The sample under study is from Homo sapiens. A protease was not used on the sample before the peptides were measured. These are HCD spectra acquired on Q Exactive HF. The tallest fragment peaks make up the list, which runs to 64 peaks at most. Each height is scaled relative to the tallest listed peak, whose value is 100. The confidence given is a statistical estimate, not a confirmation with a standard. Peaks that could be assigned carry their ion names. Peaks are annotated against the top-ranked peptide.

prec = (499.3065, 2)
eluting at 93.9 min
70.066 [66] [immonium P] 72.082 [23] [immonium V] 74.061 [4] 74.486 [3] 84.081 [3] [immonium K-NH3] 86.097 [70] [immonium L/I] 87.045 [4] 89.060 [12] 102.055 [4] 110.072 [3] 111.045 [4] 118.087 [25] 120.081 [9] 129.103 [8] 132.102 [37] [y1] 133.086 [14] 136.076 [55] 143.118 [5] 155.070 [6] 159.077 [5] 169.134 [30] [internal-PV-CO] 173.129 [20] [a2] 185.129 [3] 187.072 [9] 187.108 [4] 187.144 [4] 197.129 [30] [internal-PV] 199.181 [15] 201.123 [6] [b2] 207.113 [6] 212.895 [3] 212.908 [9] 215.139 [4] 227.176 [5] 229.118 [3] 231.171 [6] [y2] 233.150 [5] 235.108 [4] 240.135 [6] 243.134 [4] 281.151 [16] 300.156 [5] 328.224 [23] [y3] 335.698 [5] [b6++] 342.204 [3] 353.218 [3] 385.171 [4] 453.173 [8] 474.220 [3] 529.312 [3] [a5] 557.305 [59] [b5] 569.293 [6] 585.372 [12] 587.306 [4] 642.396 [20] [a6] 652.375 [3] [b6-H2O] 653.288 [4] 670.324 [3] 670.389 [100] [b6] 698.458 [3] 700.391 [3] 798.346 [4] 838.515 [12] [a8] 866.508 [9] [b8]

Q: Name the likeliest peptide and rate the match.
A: SLNKNIPVI
Confidence: very likely, 85%
Close rivals: TLLREGPVL [long shot, 10%]